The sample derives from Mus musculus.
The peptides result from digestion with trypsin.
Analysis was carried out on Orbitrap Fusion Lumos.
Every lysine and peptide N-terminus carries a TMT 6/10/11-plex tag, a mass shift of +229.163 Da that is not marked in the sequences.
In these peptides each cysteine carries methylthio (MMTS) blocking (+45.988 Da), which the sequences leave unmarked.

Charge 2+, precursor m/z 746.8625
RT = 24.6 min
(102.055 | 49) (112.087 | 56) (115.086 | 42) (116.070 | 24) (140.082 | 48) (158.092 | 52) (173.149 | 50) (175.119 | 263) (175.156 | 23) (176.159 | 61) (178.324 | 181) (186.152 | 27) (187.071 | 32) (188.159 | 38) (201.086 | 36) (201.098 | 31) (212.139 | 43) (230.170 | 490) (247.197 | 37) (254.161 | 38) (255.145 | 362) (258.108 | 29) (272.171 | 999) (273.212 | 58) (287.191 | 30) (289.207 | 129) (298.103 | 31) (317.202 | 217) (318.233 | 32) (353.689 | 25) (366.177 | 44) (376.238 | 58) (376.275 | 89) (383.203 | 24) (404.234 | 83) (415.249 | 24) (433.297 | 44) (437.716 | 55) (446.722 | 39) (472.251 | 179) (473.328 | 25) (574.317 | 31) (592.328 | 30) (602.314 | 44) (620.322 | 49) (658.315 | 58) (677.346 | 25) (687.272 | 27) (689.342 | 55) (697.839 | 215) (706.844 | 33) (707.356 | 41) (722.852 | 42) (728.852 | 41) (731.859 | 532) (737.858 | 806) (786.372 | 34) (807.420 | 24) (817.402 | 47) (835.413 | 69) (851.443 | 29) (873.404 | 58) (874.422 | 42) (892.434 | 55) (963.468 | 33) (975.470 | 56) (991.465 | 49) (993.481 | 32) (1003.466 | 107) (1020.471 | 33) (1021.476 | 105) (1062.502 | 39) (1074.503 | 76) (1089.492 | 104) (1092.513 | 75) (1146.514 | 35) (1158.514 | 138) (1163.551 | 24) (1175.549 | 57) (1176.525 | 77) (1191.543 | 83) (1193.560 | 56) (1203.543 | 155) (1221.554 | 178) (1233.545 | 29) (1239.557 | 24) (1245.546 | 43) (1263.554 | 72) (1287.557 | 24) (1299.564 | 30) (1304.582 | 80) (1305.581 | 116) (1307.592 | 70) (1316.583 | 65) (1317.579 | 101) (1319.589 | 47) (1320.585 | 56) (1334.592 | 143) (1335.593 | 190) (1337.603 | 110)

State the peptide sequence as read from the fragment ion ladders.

The precursor ion at m/z 746.8625 carries charge 2+, so its neutral mass is 1491.710 Da.

y ions in order from the C-terminus, measured from water plus a proton (19.018):
y1 175.119: +156.101 = R
y2 272.171: +97.052 = P
y4 472.251: +200.080 = maybe A + E; order not shown
y(n) 658.315: +186.064 = maybe W, or A + D, or E + G; order not shown
y(n) 786.372: +128.057 = Q
y(n) 873.404: +87.032 = S
y(n) 1020.471: +147.067 = F
y(n) 1089.492: +69.021 = S(-18.01)
y(n) 1176.525: +87.033 = S
How far from the last y ion to MH+? 316.19 = S with the terminal +229.16

b ladder, starting at 1.007 for a proton, read from the N-terminus:
b1 317.202: +316.195 = S with the terminal +229.16
b2 404.234: +87.032 = S
b4 620.322: +216.088 = maybe D + T, or E + S; order not shown
b5 707.356: +87.034 = S
b6 835.413: +128.057 = Q
b7 892.434: +57.021 = G
b8 1021.476: +129.042 = E
b9 1092.513: +71.037 = A
b10 1221.554: +129.041 = E
Last b ion to whole peptide (MH+, less water): 253.15 = maybe P + R; order not shown

Match: SSS[Dehydrated]FSQGEAEPR, calculated mass 1491.716 Da.

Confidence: high
Assignments: 272.171: y2, 737.858: precursor-H2O²⁺, 230.170: whole tag, 255.145: y2-NH3, 175.119: y1, 317.202: b1, 472.251: y4, 1221.554: b10, 1203.543: b10-H2O, 1158.514: y11-H2O, 289.207: a1, 1003.466: b8-H2O, 1021.476: b8, 1089.492: y10, 404.234: b2, 1176.525: y11, 1074.503: b9-H2O, 1092.513: b9, 835.413: b6, 376.238: a2, 658.315: y6, 873.404: y8, 112.087: imm(R-NH3), 1193.560: a10, 892.434: b7, 689.342: b5-H2O, 158.092: y1-NH3, 620.322: b4, 102.055: imm(E), 817.402: b6-H2O, 602.314: b4-H2O, 874.422: b7-H2O, 707.356: b5, 254.161: y2-H2O, 201.086: int EA, 786.372: y7, 1020.471: y9, 187.071: int GE, 993.481: a8, 592.328: a4, 258.108: int GEA, 383.203: y3-H2O, 807.420: a6